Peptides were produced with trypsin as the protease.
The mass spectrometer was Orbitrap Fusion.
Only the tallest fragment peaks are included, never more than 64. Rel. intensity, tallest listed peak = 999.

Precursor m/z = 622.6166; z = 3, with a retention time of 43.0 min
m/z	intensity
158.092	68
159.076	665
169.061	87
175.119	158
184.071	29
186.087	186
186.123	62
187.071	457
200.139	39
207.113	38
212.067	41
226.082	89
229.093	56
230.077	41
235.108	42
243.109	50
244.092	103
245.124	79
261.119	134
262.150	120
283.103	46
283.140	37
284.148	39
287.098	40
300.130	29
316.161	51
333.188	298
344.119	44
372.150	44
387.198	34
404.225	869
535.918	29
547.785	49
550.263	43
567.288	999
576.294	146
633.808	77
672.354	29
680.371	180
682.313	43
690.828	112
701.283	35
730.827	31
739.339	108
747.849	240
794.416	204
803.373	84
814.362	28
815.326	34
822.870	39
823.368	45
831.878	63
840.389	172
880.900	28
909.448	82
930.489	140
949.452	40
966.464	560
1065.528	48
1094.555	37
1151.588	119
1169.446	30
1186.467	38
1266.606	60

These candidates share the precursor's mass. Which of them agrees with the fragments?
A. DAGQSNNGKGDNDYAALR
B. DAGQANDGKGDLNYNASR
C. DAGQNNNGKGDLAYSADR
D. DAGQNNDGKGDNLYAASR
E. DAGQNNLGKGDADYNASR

Choose D, DAGQNNDGKGDNLYAASR. The b and y ions that match come to 6 for A, 8 for B, 10 for C, 23 for D and 11 for E.

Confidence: secure, 99%
Annotation: 567.288 y5+, 404.225 y4+, 159.076 a2+, 966.464 y9+, 187.071 b2+, 333.188 y3+, 747.849 y14++, 794.416 y7+, 186.087 GQ internal, 680.371 y6+, 840.389 y16++, 175.119 y1+, 576.294 y11++, 262.150 y2+, 1151.588 y11+, 690.828 y13++, 739.339 y14-NH3++, 244.092 b3+, 226.082 b3-H2O+, 169.061 b2-H2O+, 803.373 y15-NH3++, 909.448 y8+, 245.124 y2-NH3+, 633.808 y12++, 158.092 y1-NH3+, 831.878 y16-NH3++, 186.123 GK internal, 1266.606 y12+, 229.093 NN internal, 316.161 y3-NH3+, 243.109 QN internal, 547.785 y10++, 344.119 NND internal, 372.150 b4+, 682.313 y13-NH3++, 550.263 y5-NH3+, 235.108 YA internal, 230.077 ND internal, 287.098 NDG internal, 284.148 y5++, 1186.467 b12+, 207.113 YA-CO internal, 1094.555 y10+, 387.198 y4-NH3+, 1169.446 b12-NH3+, 300.130 GQN internal